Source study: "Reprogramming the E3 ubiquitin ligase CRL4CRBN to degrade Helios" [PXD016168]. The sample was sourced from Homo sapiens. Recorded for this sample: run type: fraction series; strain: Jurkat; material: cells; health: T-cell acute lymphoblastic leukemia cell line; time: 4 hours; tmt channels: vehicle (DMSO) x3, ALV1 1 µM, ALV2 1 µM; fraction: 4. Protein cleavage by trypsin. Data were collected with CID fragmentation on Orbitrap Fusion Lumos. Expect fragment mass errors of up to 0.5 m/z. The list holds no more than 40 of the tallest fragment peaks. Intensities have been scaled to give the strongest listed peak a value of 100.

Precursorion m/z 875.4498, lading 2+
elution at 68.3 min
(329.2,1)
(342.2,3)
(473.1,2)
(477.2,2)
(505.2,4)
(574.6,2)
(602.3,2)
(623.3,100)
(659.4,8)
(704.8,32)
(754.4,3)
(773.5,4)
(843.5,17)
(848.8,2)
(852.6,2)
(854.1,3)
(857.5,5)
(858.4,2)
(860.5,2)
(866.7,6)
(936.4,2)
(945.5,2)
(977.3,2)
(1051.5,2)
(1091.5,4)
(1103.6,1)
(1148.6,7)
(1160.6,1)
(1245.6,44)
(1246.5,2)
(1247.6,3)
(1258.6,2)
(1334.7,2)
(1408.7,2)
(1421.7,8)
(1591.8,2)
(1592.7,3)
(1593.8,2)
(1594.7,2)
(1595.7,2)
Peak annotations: y4 at 659.4; y5 +N at 773.5; y6 +Y at 936.4; y7 +D at 1051.5; y8 +P at 1148.6; y9 +P at 1245.6; y9^2+ at 623.3; y10 +Y at 1408.7; y10^2+ at 704.8; y11^2+ +V at 754.4; b3 +ELV at 342.2; b4 +Y at 505.2; b5 +P at 602.3; b8 +PDY at 977.3; b9 +N at 1091.5; a4 at 477.2; y9 iso1 at 1246.5
Proposed peptides:
#1 ELVYPPDYNPEGK[+229.1629]: 99%
Mods: a TMT 6/10/11-plex tag on K13; Elemental formula: C78[13C]4H121N16[15N]O25; Calculated monoisotopic mass: 1748.8824 Da; Share of listed intensity explained: 75%; Bonds covered: 8 of 12; Protein match: X-ray repair cross-complementing protein 6 (XRCC6, P12956); Location: 527-539; Organism: Homo sapiens